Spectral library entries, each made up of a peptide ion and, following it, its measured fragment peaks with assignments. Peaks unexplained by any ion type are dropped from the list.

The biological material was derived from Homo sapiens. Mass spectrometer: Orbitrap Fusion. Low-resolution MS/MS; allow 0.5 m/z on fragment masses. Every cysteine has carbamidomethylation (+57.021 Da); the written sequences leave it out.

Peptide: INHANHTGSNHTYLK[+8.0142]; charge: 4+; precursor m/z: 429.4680
-----
155.06;999 <y1>
268.14;531 <y2>
532.34;305 <y4>
-----
Estimated probability: 0.99

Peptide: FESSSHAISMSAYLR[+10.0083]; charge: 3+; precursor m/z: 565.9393
-----
185.07;632 <y1>
249.07;999 <a2>
277.09;464 <b2>
310.15;220 <y5^2>
419.19;186 <y7^2>
421.17;199 <b8-18^2>
443.29;225 <y3-18>
461.26;228 <y3>
532.27;187 <y4>
560.30;275 <prec-18^3>
619.31;400 <y5>
675.33;309 <b6>
710.47;318 <y13^2>
750.28;283 <y6>
837.41;943 <y7>
838.41;472 <y7 isotope>
950.48;770 <y8>
951.40;363 <y8 isotope>
1021.52;618 <y9>
1022.50;306 <y9 isotope>
-----
Estimated probability: 0.99

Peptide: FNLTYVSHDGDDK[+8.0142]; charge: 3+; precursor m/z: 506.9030
-----
136.10;999 <imm. Y>
155.03;260 <y1>
234.10;125 <a2>
245.08;252 <b2-17>
253.05;136 <y2-17>
262.08;443 <b2>
270.16;432 <y2>
391.24;133 <y7^2>
425.10;151 <y4-17>
442.15;218 <y4>
522.28;132 <y9^2>
557.16;289 <y5>
558.15;117 <y5 isotope>
694.27;199 <y6>
695.31;96 <y6 isotope>
763.28;112 <y7-18>
781.24;590 <y7>
782.28;270 <y7 isotope>
880.34;342 <y8>
881.33;145 <y8 isotope>
1043.41;184 <y9>
1144.45;122 <y10>
-----
Estimated probability: 0.99

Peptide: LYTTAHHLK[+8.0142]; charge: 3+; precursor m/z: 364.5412
-----
110.14;296 <imm. H>
136.06;999 <imm. Y>
155.09;110 <y1>
249.10;131 <a2>
251.11;173 <y2-17>
268.18;54 <y2>
387.22;23 <y3-18>
388.23;31 <y3-17>
405.22;170 <y3>
406.20;43 <y3 isotope>
542.29;68 <y4>
543.34;23 <y4 isotope>
613.37;59 <y5>
714.35;42 <y6>
-----
Estimated probability: 0.99